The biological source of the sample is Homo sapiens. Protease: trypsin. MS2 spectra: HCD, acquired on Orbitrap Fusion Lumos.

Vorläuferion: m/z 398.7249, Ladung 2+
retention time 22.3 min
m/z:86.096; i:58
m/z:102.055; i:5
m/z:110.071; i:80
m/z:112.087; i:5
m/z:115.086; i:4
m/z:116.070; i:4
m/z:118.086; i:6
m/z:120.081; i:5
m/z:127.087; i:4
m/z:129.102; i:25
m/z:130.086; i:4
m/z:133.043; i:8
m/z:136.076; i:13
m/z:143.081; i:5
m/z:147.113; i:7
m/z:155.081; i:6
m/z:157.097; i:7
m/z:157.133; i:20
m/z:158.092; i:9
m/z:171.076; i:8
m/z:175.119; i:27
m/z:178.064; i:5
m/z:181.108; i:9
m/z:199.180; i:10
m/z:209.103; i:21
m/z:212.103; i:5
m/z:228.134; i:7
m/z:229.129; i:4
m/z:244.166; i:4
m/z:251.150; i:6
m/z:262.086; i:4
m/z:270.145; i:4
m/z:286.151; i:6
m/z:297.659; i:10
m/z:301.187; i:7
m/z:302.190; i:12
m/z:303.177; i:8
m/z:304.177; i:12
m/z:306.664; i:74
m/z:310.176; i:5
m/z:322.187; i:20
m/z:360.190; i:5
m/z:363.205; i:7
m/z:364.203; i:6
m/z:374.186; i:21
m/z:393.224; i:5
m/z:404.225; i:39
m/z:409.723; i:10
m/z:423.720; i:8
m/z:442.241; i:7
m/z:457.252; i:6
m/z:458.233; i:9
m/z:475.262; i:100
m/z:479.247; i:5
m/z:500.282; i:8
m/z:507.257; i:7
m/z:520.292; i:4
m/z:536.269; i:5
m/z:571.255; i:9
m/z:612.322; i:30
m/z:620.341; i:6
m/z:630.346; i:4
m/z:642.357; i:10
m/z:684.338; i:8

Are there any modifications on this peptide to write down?
None.

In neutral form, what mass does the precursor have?
The calculation (m/z − 1.00728) × 2 returns 795.435 Da.

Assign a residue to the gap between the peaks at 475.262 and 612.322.
Between the peaks lies a gap of 137.060, matching histidine (H), for which the residue mass is 137.059.

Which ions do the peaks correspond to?
175.119 y1, 303.177 y3, 404.225 y4, 475.262 y5, 612.322 y6, 306.664 y6²⁺, 363.205 y7²⁺, 322.187 b3, 393.224 b4, 158.092 y1-NH3, 229.129 y2-NH3, 286.151 y3-NH3, 457.252 y5-H2O, 458.233 y5-NH3, 297.659 y6-H2O²⁺, 304.177 b3-H2O, 157.133 a2, 181.108 int. HA-CO, 209.103 int. HA, 251.150 int. LH, 86.096 immonium L/I, 110.071 immonium H, 112.087 immonium R-NH3

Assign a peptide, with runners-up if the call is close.
ALHATGAR 0.99